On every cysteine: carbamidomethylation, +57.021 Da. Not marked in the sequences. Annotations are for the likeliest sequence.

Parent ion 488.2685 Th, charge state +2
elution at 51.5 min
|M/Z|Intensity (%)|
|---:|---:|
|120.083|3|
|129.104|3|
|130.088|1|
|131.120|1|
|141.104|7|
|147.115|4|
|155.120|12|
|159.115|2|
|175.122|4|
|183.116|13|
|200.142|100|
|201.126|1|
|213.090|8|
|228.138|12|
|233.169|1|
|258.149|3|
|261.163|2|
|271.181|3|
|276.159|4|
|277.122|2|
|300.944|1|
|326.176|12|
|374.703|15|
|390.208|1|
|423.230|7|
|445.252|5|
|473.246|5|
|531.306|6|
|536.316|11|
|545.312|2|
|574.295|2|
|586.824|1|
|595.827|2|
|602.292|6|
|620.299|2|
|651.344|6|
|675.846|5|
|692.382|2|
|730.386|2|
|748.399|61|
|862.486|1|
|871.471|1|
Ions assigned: a2 (200.14) | y6 (748.40) | y6^2 (374.70) | b2 (228.14) | y5^2 (326.18) | y4 (536.32) | internal-PD (213.09) | y3 (423.23) | internal-PDLFE (602.29) | y5 (651.34) | internal-PDLF (473.25) | y2 (276.16) | y1 (147.12) | Imm-F (120.08) | y2-H2O (258.15) | y1-H2O (129.10) | y6-H2O (730.39) | internal-LF (261.16) | internal-FE (277.12) | internal-LFE (390.21) | y1-NH3 (130.09) | internal-LF-CO (233.17)
Call: NIPDLFEK [high]
Elemental formula: C45H70N10O14
Observed mass: 974.522 Da
Residues the ladder does not order: N1-I2

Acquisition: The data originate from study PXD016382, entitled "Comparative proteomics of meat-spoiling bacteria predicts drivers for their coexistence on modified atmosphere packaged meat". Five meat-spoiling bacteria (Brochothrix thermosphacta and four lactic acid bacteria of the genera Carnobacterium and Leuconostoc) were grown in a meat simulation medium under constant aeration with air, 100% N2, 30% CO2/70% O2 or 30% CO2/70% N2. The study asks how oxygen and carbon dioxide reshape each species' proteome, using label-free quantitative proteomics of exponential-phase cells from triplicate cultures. Conditions of this sample: material: bacterial cells; medium: meat simulation medium; time: exponential growth phase. The protease here was trypsin. Note that the data were acquired on Q Exactive HF-X with HCD fragmentation.